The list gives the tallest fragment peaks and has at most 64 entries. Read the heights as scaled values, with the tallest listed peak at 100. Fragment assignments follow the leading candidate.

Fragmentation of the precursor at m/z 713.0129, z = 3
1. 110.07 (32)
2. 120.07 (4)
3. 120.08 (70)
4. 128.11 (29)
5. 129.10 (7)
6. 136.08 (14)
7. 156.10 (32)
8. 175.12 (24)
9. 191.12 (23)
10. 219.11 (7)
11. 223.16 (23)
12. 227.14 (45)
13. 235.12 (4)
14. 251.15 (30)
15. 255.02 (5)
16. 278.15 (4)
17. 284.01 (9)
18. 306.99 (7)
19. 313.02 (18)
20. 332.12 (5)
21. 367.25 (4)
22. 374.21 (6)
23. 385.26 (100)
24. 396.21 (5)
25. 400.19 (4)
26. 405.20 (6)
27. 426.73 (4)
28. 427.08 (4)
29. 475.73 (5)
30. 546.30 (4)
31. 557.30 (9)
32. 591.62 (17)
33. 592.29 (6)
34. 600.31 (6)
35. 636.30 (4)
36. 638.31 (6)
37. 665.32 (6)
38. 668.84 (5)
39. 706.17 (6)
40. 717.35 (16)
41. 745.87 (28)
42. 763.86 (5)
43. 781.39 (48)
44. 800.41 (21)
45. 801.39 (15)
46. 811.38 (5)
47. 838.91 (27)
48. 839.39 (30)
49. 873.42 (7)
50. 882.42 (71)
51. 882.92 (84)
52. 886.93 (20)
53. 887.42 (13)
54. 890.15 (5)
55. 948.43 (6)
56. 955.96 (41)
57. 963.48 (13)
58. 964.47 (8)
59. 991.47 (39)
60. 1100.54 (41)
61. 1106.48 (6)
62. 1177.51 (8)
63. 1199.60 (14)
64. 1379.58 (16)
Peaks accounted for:
m/z 175.12: y1 +R
m/z 385.26: y3 +PI
m/z 557.30: y5 +GD
m/z 800.41: y7 +GW
m/z 963.48: y8 +Y
m/z 1100.54: y9 +H
m/z 1199.60: y10 +V
m/z 600.31: y10^2
m/z 668.84: y11^2 +H
m/z 717.35: y12^2 +P
m/z 745.87: y13^2 +G
m/z 781.39: y14^2 +A
m/z 838.91: y15^2 +D
m/z 882.42: y16^2 +S
m/z 955.96: y17^2 +F
m/z 991.47: y18^2 +A
m/z 156.10: b1 +[Acetyl]-L
m/z 227.14: b2 +A
m/z 374.21: b3 +F
m/z 801.39: b8
m/z 367.25: y3-H2O
m/z 873.42: y16-H2O^2
m/z 128.11: a1
m/z 191.12: internal AF-CO
m/z 219.11: internal AF
m/z 235.12: internal PH
m/z 110.07: Imm-H
m/z 120.08: Imm-F
m/z 136.08: Imm-Y
m/z 882.92: y16^2+i
Candidate peptides: {"[Acetyl]-LAFSDAGPHVHYGWGDPIR": 0.99}
PTMs: acetylation on the N-terminus
Formula: C99H137N27O27
Theoretical neutral mass: 2136.0177 Da
Precursor error: -0.4 ppm
From protein: Fibroblast growth factor 19 (FGF19, O95750)
Protein positions: 25-43
Organism: Homo sapiens
Precursor neutral mass: 2136.017 Da
Stretches of unproven order: G13-W14, G15-D16, P17-I18

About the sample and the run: Species sampled: Homo sapiens. Fragmentation was done with HCD.